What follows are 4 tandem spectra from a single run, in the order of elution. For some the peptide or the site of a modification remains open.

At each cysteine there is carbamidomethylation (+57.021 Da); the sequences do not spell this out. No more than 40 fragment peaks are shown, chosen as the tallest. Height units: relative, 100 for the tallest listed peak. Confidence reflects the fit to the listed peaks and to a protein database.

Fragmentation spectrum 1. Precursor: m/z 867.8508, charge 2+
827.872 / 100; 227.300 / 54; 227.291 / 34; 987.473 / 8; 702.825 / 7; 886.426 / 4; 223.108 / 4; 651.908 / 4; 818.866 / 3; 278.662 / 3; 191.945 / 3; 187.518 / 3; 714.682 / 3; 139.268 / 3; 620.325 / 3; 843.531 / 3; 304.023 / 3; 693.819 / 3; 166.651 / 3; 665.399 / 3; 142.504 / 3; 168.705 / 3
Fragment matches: no assignments
Hits: none found

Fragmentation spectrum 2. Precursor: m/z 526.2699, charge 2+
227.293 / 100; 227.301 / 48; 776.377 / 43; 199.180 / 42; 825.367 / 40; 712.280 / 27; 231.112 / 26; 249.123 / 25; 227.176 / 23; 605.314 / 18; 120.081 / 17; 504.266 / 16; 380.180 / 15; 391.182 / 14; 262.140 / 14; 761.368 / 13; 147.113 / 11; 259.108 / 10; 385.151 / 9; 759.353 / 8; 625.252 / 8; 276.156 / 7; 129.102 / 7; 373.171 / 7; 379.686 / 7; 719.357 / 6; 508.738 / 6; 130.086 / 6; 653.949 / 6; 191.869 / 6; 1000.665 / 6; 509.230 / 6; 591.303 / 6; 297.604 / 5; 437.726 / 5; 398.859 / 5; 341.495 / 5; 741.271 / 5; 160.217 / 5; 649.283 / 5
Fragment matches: 129.102: y1-H2O | 130.086: y1-NH3 | 147.113: y1 | 199.180: a2 | 227.176: b2 | 276.156: y2 | 373.171: y3-H2O | 391.182: y3 | 625.252: y5 | 712.280: y6 | 761.368: y7-CH4SO | 825.367: y7
Hits:
  LLLSSM[Oxidation]DEK (99%)
Molecular formula: C44H78N10O17S
Calculated monoisotopic mass: 1050.5267 Da
Explained intensity: 32%
Residues whose order the peaks leave open: S5-M6
Likely also present: EFGNTLEDK, 2+, precursor 526.75. Ions: 262.140: y2 | 504.266: y4 | 605.314: y5 | 719.357: y6 | 776.377: y7

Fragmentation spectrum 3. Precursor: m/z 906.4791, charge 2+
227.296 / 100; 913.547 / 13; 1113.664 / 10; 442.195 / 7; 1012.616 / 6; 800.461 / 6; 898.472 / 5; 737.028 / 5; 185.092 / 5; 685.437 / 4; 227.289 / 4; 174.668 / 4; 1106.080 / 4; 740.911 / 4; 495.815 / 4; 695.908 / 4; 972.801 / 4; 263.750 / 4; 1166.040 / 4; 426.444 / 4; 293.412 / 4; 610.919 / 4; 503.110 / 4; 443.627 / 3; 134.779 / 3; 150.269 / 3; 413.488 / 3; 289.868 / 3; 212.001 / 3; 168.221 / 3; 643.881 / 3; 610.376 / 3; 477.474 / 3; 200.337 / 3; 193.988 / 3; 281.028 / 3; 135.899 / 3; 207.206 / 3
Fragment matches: 185.092: b2 | 442.195: b4 | 685.437: y6 | 740.911: y13-H2O(2+) | 800.461: y7 | 913.547: y8 | 1012.616: y9 | 1113.664: y10
Hits:
  SPEQQETVLDGNLIIR (90%)
Molecular formula: C77H130N22O28
Calculated monoisotopic mass: 1810.9425 Da
Explained intensity: 21%
Residues whose order the peaks leave open: S1-P2, E3-Q4, Q5-E6, G11-R16

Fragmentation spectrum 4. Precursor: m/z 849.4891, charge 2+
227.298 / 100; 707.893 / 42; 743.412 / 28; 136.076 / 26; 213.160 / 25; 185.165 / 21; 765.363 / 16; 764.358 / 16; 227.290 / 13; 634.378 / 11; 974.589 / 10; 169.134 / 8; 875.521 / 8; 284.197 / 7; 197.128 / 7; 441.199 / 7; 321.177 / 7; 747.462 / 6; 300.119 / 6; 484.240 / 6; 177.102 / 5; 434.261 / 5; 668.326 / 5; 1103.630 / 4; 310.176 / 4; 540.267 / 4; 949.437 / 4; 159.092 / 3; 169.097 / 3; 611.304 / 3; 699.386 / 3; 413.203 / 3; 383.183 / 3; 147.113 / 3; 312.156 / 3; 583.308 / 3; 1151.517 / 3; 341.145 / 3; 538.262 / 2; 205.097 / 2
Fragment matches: 147.113: y1 | 169.097: int. AP | 169.134: int. PV-CO | 185.165: a2 | 197.128: int. PV | 213.160: b2 | 284.197: b3 | 312.156: int. PVD | 321.177: y3 | 434.261: y4 | 441.199: int. PVDE | 540.267: int. PVDEV | 634.378: y6 | 668.326: int. PVDEVQ | 699.386: y13-NH3(2+) | 707.893: y13(2+) | 743.412: y14(2+) | 747.462: y7 | 875.521: y8 | 974.589: y9 | 1103.630: y10
Hits:
  VIAPVDEVQISILSSK (99%)
Molecular formula: C76H132N18O25
Calculated monoisotopic mass: 1696.9611 Da
Explained intensity: 49%
Residues whose order the peaks leave open: V1-I2, P4-D6, S11-I12

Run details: Organism: Homo sapiens. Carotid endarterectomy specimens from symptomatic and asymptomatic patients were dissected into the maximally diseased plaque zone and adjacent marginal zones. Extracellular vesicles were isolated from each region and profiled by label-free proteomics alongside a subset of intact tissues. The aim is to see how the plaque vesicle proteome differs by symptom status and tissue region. The digest was prepared with trypsin. The instrument in this experiment was Orbitrap Exploris 480; ions were fragmented by HCD.